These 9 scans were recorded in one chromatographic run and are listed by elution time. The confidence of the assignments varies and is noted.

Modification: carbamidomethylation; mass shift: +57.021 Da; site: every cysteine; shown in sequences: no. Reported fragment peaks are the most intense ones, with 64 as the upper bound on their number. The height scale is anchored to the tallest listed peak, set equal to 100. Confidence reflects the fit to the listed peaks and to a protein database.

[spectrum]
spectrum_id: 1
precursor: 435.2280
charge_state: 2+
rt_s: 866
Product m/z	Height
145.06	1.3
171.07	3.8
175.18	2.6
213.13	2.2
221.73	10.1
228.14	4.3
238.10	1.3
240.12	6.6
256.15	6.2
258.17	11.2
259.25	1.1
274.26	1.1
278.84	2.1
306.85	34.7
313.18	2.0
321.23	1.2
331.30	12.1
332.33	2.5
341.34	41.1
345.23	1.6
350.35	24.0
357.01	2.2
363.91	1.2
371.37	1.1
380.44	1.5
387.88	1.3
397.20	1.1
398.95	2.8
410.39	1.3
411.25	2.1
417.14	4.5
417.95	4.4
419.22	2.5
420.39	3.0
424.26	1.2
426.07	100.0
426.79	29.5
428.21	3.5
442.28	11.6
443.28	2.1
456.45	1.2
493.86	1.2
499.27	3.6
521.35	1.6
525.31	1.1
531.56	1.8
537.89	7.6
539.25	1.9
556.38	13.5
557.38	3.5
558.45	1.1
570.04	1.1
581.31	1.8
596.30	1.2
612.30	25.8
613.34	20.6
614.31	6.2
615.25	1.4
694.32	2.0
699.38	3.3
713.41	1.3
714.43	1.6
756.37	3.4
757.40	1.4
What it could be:
1. IGSP(ox)GPP(ox)GR [75%]
What each peak is:
m/z 175.18: y1+
m/z 442.28: y4+
m/z 221.73: y4++
m/z 499.27: y5+
m/z 612.30: y6+
m/z 306.85: y6++
m/z 699.38: y7+
m/z 350.35: y7++
m/z 756.37: y8+
m/z 171.07: b2+
m/z 258.17: b3+
m/z 428.21: b5+
m/z 341.34: y7-H2O++
m/z 240.12: b3-H2O+
m/z 426.07: precursor-H2O++
m/z 443.28: y4+ M+1
m/z 757.40: y8+ M+1

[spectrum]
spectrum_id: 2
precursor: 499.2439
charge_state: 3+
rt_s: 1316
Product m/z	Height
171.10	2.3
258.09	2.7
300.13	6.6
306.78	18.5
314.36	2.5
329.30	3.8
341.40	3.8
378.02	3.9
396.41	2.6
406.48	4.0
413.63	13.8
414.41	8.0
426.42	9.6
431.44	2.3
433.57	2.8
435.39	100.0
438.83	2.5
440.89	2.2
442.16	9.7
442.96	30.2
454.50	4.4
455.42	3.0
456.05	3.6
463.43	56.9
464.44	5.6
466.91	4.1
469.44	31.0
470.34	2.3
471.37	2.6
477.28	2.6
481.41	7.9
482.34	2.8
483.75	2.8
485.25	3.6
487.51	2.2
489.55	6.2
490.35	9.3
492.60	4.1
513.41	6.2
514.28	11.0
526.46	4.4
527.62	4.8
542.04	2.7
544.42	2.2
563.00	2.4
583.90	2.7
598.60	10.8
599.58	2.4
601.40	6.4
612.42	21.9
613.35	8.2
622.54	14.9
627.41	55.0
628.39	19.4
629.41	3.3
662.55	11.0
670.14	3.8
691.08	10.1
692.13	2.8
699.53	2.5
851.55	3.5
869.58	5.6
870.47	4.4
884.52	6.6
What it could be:
1. RGQDGIP(ox)GSP(ox)GPP(ox)GR [45%]
2. RGQDGIP(ox)GSP(ox)GP(ox)PGR [20%]
What each peak is under the best match:
m/z 442.16: y4+
m/z 612.42: y6+
m/z 306.78: y6++
m/z 699.53: y7+
m/z 869.58: y9+
m/z 435.39: y9++
m/z 514.28: b5+
m/z 627.41: b6+
m/z 884.52: b9+
m/z 442.96: b9++
m/z 426.42: y9-H2O++
m/z 490.35: b10-H2O++
m/z 613.35: y6+ M+1
m/z 628.39: b6+ M+1

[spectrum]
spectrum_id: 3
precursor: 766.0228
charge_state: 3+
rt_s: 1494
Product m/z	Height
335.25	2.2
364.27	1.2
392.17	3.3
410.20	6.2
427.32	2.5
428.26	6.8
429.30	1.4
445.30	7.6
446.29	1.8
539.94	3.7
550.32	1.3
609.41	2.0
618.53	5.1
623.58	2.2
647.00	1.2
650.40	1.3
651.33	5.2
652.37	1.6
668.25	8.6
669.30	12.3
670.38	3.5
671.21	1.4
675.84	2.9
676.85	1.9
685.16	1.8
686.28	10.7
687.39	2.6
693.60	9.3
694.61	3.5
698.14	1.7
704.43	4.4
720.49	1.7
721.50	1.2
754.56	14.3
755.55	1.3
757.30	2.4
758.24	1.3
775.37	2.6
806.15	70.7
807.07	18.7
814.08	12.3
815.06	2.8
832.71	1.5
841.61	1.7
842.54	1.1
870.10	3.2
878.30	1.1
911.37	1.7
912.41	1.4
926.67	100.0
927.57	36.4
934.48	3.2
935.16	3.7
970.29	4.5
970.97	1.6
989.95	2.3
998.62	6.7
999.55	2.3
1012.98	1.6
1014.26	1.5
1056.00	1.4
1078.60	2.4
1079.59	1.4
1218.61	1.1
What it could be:
1. GENGSP(ox)GAPGAP(ox)GHP(ox)GPP(ox)GPVGPSGK [30%]
What each peak is:
m/z 1078.60: y12+
m/z 539.94: y12++
m/z 693.60: y15++
m/z 757.30: y17++
m/z 806.15: y18++
m/z 870.10: y20++
m/z 970.29: y22++
m/z 998.62: y23++
m/z 686.28: b8+
m/z 668.25: b8-H2O+
m/z 669.30: b8-NH3+
m/z 926.67: y21++ or b21++
m/z 670.38: b8-NH3+ M+1
m/z 687.39: b8+ M+1
m/z 1079.59: y12+ M+1

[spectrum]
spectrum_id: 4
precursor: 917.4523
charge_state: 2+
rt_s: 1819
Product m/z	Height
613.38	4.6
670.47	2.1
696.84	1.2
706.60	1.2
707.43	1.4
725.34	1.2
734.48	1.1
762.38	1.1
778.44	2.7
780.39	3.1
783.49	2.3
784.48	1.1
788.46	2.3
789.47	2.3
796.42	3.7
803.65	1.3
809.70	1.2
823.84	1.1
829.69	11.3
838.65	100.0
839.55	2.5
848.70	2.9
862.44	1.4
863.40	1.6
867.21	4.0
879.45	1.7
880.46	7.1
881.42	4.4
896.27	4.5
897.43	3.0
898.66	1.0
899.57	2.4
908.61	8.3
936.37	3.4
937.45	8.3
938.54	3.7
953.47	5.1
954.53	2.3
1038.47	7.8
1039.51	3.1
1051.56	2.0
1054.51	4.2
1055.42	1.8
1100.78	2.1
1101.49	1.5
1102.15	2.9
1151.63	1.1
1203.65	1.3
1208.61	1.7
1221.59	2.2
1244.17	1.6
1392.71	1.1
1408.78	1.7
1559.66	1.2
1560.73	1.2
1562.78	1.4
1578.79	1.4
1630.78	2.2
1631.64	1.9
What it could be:
1. TGP(ox)P(ox)GPSGITGPP(ox)GPP(ox)GAAGK [65%]
What each peak is:
m/z 613.38: y7+
m/z 670.47: y8+
m/z 783.49: y9+
m/z 880.46: y10+
m/z 937.45: y11+
m/z 1038.47: y12+
m/z 838.65: y19++
m/z 796.42: b9+
m/z 897.43: b10+
m/z 1221.59: b14+
m/z 1630.78: b19+
m/z 829.69: y19-H2O++
m/z 778.44: b9-H2O+
m/z 936.37: b11-H2O+
m/z 908.61: precursor-H2O++
m/z 784.48: y9+ M+1
m/z 881.42: y10+ M+1
m/z 938.54: y11+ M+1
m/z 1039.51: y12+ M+1
m/z 1631.64: b19+ M+1

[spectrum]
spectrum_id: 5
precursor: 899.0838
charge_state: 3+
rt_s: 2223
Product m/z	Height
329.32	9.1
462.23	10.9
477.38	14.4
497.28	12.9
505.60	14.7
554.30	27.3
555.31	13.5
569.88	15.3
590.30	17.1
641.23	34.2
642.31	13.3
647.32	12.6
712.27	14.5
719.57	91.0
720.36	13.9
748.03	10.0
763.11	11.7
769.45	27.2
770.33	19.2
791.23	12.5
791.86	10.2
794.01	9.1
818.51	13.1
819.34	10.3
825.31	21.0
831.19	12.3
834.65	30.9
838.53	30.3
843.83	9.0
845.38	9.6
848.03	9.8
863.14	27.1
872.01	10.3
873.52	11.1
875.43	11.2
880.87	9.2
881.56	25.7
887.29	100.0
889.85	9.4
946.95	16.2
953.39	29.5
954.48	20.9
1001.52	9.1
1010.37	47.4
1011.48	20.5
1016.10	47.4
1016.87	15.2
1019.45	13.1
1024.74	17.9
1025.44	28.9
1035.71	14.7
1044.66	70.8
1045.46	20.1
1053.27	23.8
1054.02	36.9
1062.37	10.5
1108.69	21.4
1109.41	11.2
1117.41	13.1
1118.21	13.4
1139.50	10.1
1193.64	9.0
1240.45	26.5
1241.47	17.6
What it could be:
1. GFSGLQGPP(ox)GSP(ox)GSP(ox)GEQGPSGASGPAGPR [70%]
What each peak is:
m/z 329.32: y3+
m/z 497.28: y5+
m/z 554.30: y6+
m/z 641.23: y7+
m/z 712.27: y8+
m/z 769.45: y9+
m/z 953.39: y11+
m/z 477.38: y11++
m/z 1010.37: y12+
m/z 569.88: y13++
m/z 719.57: y16++
m/z 763.11: y17++
m/z 791.23: y18++
m/z 848.03: y19++
m/z 1053.27: y24++
m/z 1117.41: y25++
m/z 462.23: b5+
m/z 590.30: b6+
m/z 647.32: b7+
m/z 1001.52: b11+
m/z 872.01: b19++
m/z 1016.10: y23-H2O++
m/z 1240.45: b14-H2O+
m/z 834.65: b18-H2O++
m/z 555.31: y6+ M+1
m/z 642.31: y7+ M+1
m/z 954.48: y11+ M+1
m/z 1011.48: y12+ M+1
m/z 1241.47: b14-H2O+ M+1

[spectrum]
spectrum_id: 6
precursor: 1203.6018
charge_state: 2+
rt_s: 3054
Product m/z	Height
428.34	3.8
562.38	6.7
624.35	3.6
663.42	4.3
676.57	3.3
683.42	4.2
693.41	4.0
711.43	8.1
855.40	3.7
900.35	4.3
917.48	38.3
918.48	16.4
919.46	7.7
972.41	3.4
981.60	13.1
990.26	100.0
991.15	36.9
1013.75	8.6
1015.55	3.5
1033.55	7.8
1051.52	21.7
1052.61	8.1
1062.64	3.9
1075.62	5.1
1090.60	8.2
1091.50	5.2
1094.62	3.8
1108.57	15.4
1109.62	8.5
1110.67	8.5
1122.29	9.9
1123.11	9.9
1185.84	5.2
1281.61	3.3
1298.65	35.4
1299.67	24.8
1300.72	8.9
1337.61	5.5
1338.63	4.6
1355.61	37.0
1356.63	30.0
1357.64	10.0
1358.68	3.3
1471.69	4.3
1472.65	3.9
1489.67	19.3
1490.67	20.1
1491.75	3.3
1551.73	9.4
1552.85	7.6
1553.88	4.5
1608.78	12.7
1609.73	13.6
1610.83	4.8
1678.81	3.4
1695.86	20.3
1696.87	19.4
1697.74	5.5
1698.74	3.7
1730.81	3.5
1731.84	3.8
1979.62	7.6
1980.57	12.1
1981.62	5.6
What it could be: no reliable match

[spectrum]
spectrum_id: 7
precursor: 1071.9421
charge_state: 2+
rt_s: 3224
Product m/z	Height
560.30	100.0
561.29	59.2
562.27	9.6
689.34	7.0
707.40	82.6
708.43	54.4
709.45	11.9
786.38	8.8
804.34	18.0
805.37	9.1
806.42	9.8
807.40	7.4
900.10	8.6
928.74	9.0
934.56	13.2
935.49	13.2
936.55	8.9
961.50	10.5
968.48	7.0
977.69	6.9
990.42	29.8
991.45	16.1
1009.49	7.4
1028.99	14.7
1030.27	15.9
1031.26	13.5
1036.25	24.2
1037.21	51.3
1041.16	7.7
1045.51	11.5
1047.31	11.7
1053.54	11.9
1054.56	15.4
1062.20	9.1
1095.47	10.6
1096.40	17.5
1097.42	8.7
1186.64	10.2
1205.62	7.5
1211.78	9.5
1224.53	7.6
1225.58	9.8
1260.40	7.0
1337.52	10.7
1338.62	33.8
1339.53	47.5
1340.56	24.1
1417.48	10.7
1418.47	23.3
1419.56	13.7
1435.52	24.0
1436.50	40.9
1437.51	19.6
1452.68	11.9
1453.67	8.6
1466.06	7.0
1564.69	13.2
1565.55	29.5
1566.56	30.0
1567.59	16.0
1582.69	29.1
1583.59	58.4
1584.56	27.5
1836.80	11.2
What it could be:
1. GTQCEDIN(deam)ECEVFPGVCK [85%]
What each peak is:
m/z 560.30: y5+
m/z 707.40: y6+
m/z 806.42: y7+
m/z 935.49: y8+
m/z 1095.47: y9+
m/z 1224.53: y10+
m/z 1339.53: y11+
m/z 1452.68: y12+
m/z 804.34: b7+
m/z 1337.52: b11+
m/z 1436.50: b12+
m/z 1583.59: b13+
m/z 1836.80: b16+
m/z 689.34: y6-H2O+
m/z 786.38: b7-H2O+
m/z 1030.27: b9-H2O+
m/z 1418.47: b12-H2O+
m/z 1565.55: b13-H2O+
m/z 805.37: b7+ M+1
m/z 936.55: y8+ M+1
m/z 1340.56: y11+ M+1
m/z 1419.56: b12-H2O+ M+1
m/z 1437.51: b12+ M+1
m/z 1453.67: y12+ M+1
m/z 1566.56: b13-H2O+ M+1
m/z 1584.56: b13+ M+1

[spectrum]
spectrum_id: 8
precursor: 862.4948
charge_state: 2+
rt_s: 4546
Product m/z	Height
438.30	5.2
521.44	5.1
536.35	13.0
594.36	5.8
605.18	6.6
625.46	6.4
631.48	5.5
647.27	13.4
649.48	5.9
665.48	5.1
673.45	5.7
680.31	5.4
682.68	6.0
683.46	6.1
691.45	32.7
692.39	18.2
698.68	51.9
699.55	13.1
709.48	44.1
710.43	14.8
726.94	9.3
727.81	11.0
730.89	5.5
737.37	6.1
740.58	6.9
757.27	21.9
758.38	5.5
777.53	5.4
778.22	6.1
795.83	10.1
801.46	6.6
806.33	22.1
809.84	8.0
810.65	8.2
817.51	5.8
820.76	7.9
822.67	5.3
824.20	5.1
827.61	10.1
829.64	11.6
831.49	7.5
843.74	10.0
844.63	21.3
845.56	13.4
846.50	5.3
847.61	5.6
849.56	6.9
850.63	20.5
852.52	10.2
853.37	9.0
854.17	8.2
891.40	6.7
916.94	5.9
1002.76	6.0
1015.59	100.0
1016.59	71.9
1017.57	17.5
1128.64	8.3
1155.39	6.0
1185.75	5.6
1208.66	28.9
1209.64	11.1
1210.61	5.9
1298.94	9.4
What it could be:
1. GLTGPP(ox)GLP(ox)GPVIFTLR [65%]
What each peak is:
m/z 536.35: y4+
m/z 649.48: y5+
m/z 845.56: y7+
m/z 1015.59: y9+
m/z 1128.64: y10+
m/z 1185.75: y11+
m/z 698.68: y13++
m/z 726.94: y14++
m/z 777.53: y15++
m/z 709.48: b8+
m/z 631.48: y5-H2O+
m/z 827.61: y7-H2O+
m/z 521.44: b6-H2O+
m/z 691.45: b8-H2O+
m/z 692.39: b8-H2O+ M+1
m/z 710.43: b8+ M+1
m/z 846.50: y7+ M+1
m/z 1016.59: y9+ M+1

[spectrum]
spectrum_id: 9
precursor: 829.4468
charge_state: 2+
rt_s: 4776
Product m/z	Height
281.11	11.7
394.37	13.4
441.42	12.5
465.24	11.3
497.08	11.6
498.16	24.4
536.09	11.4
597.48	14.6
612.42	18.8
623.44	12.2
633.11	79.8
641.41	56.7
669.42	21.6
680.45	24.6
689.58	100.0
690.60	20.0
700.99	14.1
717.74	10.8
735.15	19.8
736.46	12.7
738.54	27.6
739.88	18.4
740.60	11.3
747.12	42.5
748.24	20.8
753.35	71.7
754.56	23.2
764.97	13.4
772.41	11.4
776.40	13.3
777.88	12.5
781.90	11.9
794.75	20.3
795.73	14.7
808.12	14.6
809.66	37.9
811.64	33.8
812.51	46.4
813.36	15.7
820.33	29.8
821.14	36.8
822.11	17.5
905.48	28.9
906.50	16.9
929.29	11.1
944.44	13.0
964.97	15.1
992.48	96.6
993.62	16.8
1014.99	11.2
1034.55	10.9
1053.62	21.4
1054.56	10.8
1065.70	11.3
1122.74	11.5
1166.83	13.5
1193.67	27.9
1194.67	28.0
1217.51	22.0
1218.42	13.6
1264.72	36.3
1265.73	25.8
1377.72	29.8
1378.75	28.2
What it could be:
1. LTLLGGPTPNTGAALDF [99%]
What each peak is:
m/z 281.11: y2+
m/z 394.37: y3+
m/z 465.24: y4+
m/z 536.09: y5+
m/z 808.12: y8+
m/z 905.48: y9+
m/z 1217.51: y13+
m/z 441.42: b4+
m/z 498.16: b5+
m/z 753.35: b8+
m/z 1065.70: b11+
m/z 1122.74: b12+
m/z 1193.67: b13+
m/z 1264.72: b14+
m/z 1377.72: b15+
m/z 820.33: precursor-H2O++
m/z 906.50: y9+ M+1
m/z 1218.42: y13+ M+1
m/z 1265.73: b14+ M+1
m/z 1378.75: b15+ M+1

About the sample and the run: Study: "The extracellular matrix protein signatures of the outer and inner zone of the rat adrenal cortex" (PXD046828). Organism of origin: Rattus norvegicus. Sample details: strain: Sprague-Dawley; extract: decellularized extracellular matrix; sex: female. The protease here was trypsin. Recorded with CID fragmentation (instrument: LTQ Orbitrap Velos). Fragments were measured at unit resolution, so match them within 0.5 m/z.